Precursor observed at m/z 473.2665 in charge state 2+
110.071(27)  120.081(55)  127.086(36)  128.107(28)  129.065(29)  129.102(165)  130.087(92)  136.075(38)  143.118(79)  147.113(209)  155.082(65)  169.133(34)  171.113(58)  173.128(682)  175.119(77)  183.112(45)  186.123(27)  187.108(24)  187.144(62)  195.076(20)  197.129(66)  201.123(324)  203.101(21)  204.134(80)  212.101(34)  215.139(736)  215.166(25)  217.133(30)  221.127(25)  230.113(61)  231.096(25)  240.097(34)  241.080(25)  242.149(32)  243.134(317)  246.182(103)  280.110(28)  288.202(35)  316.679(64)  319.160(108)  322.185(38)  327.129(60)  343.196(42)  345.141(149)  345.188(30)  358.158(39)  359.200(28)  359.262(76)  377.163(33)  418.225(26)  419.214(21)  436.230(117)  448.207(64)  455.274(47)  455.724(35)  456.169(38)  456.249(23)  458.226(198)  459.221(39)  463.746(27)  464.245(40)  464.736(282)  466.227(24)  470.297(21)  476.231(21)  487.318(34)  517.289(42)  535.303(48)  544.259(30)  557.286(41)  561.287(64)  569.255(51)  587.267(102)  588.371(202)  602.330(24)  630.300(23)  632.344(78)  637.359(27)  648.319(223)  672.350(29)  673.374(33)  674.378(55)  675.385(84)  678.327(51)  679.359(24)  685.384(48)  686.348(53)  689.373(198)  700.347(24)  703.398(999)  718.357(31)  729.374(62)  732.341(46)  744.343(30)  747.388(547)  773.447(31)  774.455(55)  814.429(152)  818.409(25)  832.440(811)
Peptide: LEDTQLVK
Estimated confidence: 99%
Competing matches: none close
Modified residues: none | Molecular formula: C41H72N10O15 | Calculated mass: 944.5179 Da | Mass error: +0.6 ppm | Order taken from the database: none
Assignments:
y1-H2O: 129.102
y1-NH3: 130.087
y1: 147.113
internal-TQ-H2O: 212.101
a2: 215.139
internal-TQ: 230.113
internal-QL: 242.149
b2: 243.134
y2: 246.182
internal-DTQ-H2O: 327.129
y6-H2O^2+: 343.196
internal-DTQ: 345.141
b3: 358.158
y3: 359.262
internal-DTQL: 458.226
y4-NH3: 470.297
y4: 487.318
b5-H2O: 569.255
b5: 587.267
y5: 588.371
y6-H2O: 685.384
b6: 700.347
y6: 703.398
y7-H2O: 814.429
y7: 832.440

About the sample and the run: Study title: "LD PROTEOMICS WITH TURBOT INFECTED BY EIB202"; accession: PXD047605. The sample originates from Scophthalmus maximus. Liver homogenised in sucrose buffer, lipid droplets purified by ultracentrifugation and washing, proteins extracted; 4D label-free LC-MS/MS on Q Exactive HF. Sample conditions: material: liver lipid droplets; time: 48 hours post-injection; treatment: PBS injection (control). Digestion enzyme: trypsin. Instrument and fragmentation method: Q Exactive HF, HCD.